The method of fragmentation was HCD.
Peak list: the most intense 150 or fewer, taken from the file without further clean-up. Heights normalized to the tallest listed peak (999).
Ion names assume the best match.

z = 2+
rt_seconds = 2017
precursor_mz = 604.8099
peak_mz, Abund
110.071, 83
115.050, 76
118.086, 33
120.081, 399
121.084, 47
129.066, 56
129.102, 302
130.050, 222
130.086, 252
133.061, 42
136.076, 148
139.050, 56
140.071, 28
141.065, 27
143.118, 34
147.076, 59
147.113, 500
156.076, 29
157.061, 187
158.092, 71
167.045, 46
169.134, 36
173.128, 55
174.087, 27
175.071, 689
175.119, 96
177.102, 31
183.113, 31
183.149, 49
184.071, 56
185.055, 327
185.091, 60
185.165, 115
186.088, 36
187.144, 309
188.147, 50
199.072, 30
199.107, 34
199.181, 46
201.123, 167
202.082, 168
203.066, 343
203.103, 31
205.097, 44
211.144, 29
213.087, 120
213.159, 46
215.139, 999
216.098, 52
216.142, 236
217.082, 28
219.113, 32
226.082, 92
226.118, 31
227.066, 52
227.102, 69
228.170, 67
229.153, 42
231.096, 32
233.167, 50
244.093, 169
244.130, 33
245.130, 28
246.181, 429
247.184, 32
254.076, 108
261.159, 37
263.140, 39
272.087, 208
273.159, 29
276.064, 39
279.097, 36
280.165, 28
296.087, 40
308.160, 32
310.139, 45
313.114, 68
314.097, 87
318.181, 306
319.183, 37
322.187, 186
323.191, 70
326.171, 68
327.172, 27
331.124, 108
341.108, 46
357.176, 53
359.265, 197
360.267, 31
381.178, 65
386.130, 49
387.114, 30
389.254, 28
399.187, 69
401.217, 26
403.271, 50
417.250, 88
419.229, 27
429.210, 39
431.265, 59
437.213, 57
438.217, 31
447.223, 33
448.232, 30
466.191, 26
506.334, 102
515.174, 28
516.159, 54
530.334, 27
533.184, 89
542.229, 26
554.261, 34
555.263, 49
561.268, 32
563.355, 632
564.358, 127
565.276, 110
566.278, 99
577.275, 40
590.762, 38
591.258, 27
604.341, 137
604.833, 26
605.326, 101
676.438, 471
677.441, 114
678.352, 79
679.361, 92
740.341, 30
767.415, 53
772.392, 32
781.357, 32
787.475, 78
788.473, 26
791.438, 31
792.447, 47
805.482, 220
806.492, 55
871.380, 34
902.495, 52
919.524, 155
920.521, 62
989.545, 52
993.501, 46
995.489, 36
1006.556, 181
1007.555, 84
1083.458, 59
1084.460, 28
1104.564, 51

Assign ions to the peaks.
147.11 y1
246.18 y2
359.27 y3
506.33 y4
563.36 y5
676.44 y6
805.48 y7
919.52 y8
1006.56 y9
203.07 b2
533.18 b5
129.10 y1-H2O
130.09 y1-NH3
228.17 y2-H2O
229.15 y2-NH3
787.48 y7-H2O
902.50 y8-NH3
185.06 b2-H2O
272.09 b3-H2O
386.13 b4-H2O
387.11 b4-NH3
515.17 b5-H2O
516.16 b5-NH3
175.07 a2
174.09 int. SN-CO
177.10 int. GF-CO
184.07 int. SN-H2O
185.17 int. IV-CO
202.08 int. SN
205.10 int. GF
213.16 int. IV
216.10 int. NE-CO
226.08 int. NE-H2O
233.17 int. FI-CO
244.09 int. NE
261.16 int. FI
313.11 int. SNE-H2O
318.18 int. LGF
331.12 int. SNE
357.18 int. NEL
417.25 int. GFIV
431.27 int. LGFI
447.22 int. ELGF
120.08 immonium F
121.08 immonium F M+1
247.18 y2 M+1
319.18 int. LGF M+1
360.27 y3 M+1
564.36 y5 M+1
677.44 y6 M+1
788.47 y7-H2O M+1
806.49 y7 M+1
920.52 y8 M+1
1007.56 y9 M+1

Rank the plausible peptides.
DSSNELGFIVK (0.99)

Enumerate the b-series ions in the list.
b2 and b5.

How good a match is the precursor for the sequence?
Against the calculated m/z of 604.8115, the error is -2.7 ppm.